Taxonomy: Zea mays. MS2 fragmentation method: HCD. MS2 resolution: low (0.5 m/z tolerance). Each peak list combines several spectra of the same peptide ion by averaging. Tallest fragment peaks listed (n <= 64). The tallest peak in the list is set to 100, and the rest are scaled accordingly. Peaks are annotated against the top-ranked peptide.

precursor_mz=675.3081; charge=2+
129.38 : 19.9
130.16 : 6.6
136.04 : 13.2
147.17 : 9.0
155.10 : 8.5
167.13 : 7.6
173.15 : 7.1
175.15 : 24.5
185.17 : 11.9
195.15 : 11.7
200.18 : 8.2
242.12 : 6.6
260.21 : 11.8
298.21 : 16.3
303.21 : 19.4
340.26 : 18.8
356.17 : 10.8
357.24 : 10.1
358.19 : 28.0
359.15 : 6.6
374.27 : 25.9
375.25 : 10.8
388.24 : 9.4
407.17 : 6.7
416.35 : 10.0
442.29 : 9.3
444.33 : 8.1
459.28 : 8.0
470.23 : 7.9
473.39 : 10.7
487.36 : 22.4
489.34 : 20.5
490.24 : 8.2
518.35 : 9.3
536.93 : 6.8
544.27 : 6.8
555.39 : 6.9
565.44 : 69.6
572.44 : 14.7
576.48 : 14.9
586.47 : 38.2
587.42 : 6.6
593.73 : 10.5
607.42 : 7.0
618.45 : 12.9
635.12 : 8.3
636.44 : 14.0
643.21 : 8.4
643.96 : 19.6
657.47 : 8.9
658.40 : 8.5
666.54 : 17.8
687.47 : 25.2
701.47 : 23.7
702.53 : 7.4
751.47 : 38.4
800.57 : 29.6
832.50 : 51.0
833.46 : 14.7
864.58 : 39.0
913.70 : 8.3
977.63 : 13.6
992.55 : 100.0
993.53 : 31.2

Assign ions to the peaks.
175.15 = y(1) | 303.21 = y(2) | 374.27 = y(3) | 473.39 = y(4) | 586.47 = y(5) | 701.47 = y(6) | 832.50 = y(7) | 992.55 = y(8) | 565.44 = y(9)++ | 358.19 = b(3) | 518.35 = b(4) | 356.17 = y(3)-H2O | 340.26 = b(3)-H2O | 666.54 = precursor-H2O++ | 359.15 = b(3) iso1 | 587.42 = y(5) iso1 | 702.53 = y(6) iso1 | 833.46 = y(7) iso1 | 993.53 = y(8) iso1

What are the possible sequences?
YGHC(cam)MDLVAQR (99%)

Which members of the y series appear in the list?
y1, y2, y3, y4, y5, y6, y7, y8 and y9.